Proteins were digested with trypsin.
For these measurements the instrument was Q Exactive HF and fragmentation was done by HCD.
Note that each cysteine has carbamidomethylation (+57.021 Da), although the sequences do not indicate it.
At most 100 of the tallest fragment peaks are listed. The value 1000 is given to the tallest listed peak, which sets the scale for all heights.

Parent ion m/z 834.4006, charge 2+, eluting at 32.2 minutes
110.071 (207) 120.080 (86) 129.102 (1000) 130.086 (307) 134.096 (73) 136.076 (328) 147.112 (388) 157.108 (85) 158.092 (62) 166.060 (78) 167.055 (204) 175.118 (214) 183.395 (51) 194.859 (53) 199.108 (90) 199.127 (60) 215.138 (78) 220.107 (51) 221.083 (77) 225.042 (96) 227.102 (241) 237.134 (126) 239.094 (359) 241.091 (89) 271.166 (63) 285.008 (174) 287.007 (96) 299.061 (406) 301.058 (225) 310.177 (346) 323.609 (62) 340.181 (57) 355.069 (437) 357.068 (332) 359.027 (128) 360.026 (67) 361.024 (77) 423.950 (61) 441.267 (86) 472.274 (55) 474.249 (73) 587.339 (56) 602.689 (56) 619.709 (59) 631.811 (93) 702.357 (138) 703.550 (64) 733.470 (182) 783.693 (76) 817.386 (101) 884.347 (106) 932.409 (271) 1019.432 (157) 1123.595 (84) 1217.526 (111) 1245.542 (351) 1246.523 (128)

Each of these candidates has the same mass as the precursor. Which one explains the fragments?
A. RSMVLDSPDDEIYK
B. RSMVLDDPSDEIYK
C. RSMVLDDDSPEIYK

C = RSMVLDDDSPEIYK. b and y ions matched to peaks: 6 for A, 7 for B and 9 for C.

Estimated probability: 0.99
What each peak is:
147.112 y1 +K
310.177 y2 +Y
474.249 b4
587.339 b5 +L
702.357 b6 +D
817.386 b7 +D
932.409 b8 +D
1019.432 b9 +S
1245.542 b11 +PE
129.102 y1-H2O
130.086 y1-NH3
136.076 immonium Y